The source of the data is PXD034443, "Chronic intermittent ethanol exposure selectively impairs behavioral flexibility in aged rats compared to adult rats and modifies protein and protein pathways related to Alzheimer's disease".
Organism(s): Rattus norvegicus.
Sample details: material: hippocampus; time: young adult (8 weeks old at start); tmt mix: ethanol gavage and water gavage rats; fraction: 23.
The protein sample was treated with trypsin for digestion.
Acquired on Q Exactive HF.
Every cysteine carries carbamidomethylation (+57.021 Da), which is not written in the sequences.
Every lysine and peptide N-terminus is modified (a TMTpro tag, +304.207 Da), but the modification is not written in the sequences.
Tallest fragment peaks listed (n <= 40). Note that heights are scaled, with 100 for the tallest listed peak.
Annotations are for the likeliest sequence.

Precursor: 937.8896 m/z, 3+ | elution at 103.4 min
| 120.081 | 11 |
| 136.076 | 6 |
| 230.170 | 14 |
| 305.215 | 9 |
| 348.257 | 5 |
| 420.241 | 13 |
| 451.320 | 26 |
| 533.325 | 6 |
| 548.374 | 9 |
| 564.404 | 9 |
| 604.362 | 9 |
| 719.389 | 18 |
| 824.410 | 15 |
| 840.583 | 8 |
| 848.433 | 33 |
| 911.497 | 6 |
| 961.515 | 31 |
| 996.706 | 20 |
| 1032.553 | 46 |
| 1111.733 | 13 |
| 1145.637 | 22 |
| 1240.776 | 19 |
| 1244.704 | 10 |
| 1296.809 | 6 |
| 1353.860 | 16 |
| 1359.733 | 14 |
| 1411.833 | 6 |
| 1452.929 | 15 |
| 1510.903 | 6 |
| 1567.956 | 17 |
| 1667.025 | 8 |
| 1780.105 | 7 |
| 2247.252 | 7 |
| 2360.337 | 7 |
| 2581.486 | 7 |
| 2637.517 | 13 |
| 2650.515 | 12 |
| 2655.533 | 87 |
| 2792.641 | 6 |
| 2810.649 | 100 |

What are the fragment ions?
y1 451.32, y2 564.40, y3 996.71, y4 1111.73, y5 1240.78, y6 1353.86, y7 1452.93, y8 1567.96, y9 1667.03, y10 1780.11, b1 420.24, b2 533.33, b3 604.36, b4 719.39, b5 848.43, b6 961.52, b7 1032.55, b8 1145.64, b9 1244.70, b10 1359.73, cleaved tag 305.22

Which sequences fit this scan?
DLADELALVDVIEDKLK 99%

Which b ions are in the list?
b1, b2, b3, b4, b5, b6, b7, b8, b9 and b10.

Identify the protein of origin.
L-lactate dehydrogenase A chain (Ldha, P04642), residues 43 to 59; number of other genes with the same peptide: 3.

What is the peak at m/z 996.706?
It is y3 at m/z 996.706: the last 3 residues (KLK), charge 1+.